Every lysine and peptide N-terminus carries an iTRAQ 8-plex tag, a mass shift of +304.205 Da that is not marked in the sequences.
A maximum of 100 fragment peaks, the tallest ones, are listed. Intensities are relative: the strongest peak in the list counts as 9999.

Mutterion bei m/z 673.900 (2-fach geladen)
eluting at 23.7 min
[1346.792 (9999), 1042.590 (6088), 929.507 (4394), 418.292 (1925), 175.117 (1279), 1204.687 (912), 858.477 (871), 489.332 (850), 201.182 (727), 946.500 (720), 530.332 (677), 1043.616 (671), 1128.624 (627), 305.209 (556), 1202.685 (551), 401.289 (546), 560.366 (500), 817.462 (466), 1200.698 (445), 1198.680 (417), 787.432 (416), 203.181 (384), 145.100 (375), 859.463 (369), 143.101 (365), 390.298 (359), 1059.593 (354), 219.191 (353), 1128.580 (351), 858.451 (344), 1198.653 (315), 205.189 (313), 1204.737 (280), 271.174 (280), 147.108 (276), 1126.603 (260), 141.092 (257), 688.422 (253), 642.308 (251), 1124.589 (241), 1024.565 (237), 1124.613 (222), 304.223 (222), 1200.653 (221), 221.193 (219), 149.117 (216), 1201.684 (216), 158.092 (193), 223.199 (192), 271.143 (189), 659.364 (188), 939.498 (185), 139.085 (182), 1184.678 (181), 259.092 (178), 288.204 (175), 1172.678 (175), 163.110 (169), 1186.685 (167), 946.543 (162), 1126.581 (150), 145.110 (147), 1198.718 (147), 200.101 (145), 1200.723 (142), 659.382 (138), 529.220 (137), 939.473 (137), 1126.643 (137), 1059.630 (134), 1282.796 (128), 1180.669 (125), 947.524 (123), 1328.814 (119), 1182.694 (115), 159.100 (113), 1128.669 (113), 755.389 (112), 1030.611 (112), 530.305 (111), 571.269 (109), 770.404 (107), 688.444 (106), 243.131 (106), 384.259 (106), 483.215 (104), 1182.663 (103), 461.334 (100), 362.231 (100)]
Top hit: LAAQEELIR, probability 0.99
Theoretical neutral mass: 1345.7872 Da | Intensity explained: 68% | From protein: A-type ATP synthase subunit E (atpE, A0A097QSE7) | Protein's organism: Thermococcus eurythermalis
Fragment annotation: {"158.092": "y1-NH3", "175.117": "y1", "200.101": "AQ internal", "243.131": "EL internal", "259.092": "EE internal", "271.174": "y2-NH3", "288.204": "y2", "305.209": "cleaved tag", "384.259": "y3-NH3", "390.298": "a1", "401.289": "y3", "418.292": "b1", "461.334": "a2", "489.332": "b2", "530.332": "y4", "560.366": "b3", "659.364": "y5", "688.422": "b4", "770.404": "y6-NH3", "787.432": "y6", "817.462": "b5", "858.477": "y7", "929.507": "y8", "946.500": "b6", "1042.590": "b7-NH3", "1059.593": "b7", "1172.678": "b8", "1346.792": "precursor"}

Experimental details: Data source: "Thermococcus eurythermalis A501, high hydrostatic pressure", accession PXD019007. The sample was taken from Thermococcus eurythermalis. Quantitative proteomics of the hyperthermophilic, piezophilic archaeon Thermococcus eurythermalis A501 under extreme stresses, here high hydrostatic pressure. Cells grown at 40 MPa (at 85°C and 95°C) were compared with the optimal condition (85°C, pH 7, 2.3% NaCl, 10 MPa), using quadruplicate cultures and 8-plex iTRAQ labelling. Recorded for this sample: strain: A501; material: cells; medium: Thermococcales rich medium; genome: CP008887-CP008888. Proteins were digested with trypsin. The mass spectrometer used for acquisition was TripleTOF 5600.